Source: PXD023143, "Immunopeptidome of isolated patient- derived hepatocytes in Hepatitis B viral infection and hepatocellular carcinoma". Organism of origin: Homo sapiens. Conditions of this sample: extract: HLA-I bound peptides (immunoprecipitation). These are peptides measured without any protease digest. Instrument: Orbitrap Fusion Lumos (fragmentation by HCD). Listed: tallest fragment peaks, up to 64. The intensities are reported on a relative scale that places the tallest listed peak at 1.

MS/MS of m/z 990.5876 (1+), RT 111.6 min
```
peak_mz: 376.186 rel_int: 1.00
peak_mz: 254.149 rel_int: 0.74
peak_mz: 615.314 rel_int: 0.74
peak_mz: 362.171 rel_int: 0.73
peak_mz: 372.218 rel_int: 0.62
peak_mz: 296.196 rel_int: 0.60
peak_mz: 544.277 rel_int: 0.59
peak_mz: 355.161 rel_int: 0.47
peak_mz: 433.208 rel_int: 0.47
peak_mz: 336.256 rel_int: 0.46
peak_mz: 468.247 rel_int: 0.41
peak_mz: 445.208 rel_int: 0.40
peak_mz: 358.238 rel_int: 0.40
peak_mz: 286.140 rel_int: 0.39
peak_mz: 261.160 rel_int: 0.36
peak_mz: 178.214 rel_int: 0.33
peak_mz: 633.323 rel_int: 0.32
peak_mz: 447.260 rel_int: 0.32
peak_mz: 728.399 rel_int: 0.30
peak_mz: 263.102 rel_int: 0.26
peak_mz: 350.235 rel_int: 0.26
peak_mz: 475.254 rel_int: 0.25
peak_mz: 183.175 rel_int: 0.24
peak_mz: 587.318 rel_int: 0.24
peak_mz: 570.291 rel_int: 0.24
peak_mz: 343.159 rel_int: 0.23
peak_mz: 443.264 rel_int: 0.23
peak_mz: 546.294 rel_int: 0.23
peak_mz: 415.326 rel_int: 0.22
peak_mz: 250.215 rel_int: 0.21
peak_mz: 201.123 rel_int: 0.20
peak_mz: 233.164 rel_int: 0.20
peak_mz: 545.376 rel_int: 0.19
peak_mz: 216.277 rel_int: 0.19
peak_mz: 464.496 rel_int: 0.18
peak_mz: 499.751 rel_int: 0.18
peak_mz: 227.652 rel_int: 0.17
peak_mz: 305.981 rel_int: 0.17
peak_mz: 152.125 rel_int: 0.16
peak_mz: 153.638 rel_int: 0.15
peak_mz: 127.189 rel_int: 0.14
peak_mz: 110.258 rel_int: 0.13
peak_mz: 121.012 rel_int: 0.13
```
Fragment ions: 261.16 [b2], 376.19 [b3], 475.25 [b4], 546.29 [b5], 633.32 [b6], 615.31 [b6-H2O], 728.40 [b7-H2O], 233.16 [a2], 447.26 [a4], 286.14 [int. DVA], 362.17 [int. FDV], 433.21 [int. FDVA]
Proposed sequence: IFDVASIIL
Confidence: 95%
Modified residues: none; Error: +0.6 ppm; Bonds covered: 5 of 8; From protein: Transformation/transcription domain-associated protein (TRRAP, Q9Y4A5); Position in protein: 1118-1126; Measured neutral mass: 989.580 Da